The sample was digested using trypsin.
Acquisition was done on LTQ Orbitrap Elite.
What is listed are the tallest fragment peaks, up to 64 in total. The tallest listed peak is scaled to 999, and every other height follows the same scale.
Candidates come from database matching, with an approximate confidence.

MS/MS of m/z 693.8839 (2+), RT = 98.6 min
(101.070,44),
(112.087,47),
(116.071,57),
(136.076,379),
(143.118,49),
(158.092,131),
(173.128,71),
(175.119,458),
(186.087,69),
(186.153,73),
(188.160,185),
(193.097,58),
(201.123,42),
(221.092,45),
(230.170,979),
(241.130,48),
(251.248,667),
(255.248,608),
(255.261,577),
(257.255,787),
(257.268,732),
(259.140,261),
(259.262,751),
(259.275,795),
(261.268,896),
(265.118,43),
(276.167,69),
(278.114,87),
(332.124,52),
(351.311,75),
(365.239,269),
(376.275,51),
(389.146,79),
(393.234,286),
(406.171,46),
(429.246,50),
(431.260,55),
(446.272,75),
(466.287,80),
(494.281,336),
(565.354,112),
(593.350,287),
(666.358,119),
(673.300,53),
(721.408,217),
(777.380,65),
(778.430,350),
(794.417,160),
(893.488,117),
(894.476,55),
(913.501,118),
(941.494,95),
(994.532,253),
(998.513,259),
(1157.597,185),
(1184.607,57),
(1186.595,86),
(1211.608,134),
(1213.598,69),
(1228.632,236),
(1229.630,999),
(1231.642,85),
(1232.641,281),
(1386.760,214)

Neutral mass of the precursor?
1385.753 Da, found by subtracting 1.00728 from the m/z and multiplying the difference by 2.

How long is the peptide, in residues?
Residue count: 10.

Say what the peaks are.
y1 +R = 175.12; y2 +T = 276.17; y4 +GL = 446.27; y6 +GY = 666.36; y7 +Q = 794.42; y8 +V = 893.49; y9 +T = 994.53; b1 +(tmt)-Y = 393.23; b2 +T = 494.28; b3 +V = 593.35; b4 +Q = 721.41; b5 +G = 778.43; b6 +Y = 941.49; b7 +G = 998.51; y1-17 = 158.09; y2-17 = 259.14; y4-17 = 429.25; a1 = 365.24; a2 = 466.29; a3 = 565.35; a6 = 913.50; precursor = 1386.76; GYG internal = 278.11; QGYG internal = 406.17; Imm-Q = 101.07; Imm-R-17 = 112.09; Imm-Y = 136.08; whole tag = 230.17

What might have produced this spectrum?
1. (tmt)-YTVQGYGLTR: 99%

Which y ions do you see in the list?
y1, y2, y4, y6, y7, y8 and y9.

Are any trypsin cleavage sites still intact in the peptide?
It has none.

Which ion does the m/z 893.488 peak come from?
The ion y8 accounts for m/z 893.488: the last 8 residues (VQGYGLTR), charge 1+.

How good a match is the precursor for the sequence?
The error is +1.9 ppm relative to the theoretical m/z of 693.8826.